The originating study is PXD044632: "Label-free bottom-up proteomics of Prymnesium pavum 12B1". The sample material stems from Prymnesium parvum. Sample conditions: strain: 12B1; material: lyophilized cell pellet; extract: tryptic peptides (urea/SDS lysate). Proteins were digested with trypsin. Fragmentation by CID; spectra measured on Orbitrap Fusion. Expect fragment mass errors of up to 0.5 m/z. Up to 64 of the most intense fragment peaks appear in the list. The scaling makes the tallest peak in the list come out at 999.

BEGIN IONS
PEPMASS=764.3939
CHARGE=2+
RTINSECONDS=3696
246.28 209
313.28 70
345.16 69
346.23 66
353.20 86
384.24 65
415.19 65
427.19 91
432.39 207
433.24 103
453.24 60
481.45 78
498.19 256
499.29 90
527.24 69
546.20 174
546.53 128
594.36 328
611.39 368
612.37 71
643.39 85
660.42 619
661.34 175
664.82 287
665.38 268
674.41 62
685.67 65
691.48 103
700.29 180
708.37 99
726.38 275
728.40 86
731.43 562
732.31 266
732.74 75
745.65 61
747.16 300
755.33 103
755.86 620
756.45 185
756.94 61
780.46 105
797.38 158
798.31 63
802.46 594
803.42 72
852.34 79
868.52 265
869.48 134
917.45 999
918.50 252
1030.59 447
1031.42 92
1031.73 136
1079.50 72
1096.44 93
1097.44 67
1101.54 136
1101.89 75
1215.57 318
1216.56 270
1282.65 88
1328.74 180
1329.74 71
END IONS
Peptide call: AQLNALDAANNSVAR
Reliability: high, 99%
Mods: none
Calculated monoisotopic mass: 1526.7801 Da
Error: -4.5 ppm
Bond coverage: 12 of 14
Observed mass: 1526.773 Da
Residues the ladder does not order: A1-Q2, A14-R15
Annotation: y2 (246.28), b3 (313.28), y3 (345.16), y4-NH3 (415.19), b4 (427.19), y4 (432.39), b5-NH3 (481.45), b5 (498.19), b5 iso1 (499.29), y5 (546.20), b6-NH3 (594.36), b6 (611.39), b6 iso1 (612.37), y6-NH3 (643.39), y6 (660.42), y6 iso1 (661.34), y13 2+ (664.82), b7-H2O (708.37), b7 (726.38), y7 (731.43), y7 iso1 (732.31), p-H2O 2+ (755.86), b8-NH3 (780.46), b8 (797.38), b8 iso1 (798.31), y8 (802.46), y8 iso1 (803.42), b9 (868.52), b9 iso1 (869.48), y9 (917.45), y9 iso1 (918.50), y10 (1030.59), y10 iso1 (1031.42), b11-NH3 (1079.50), b11 (1096.44), b11 iso1 (1097.44), y11 (1101.54), y12 (1215.57), y12 iso1 (1216.56), b13 (1282.65), y13 (1328.74), y13 iso1 (1329.74)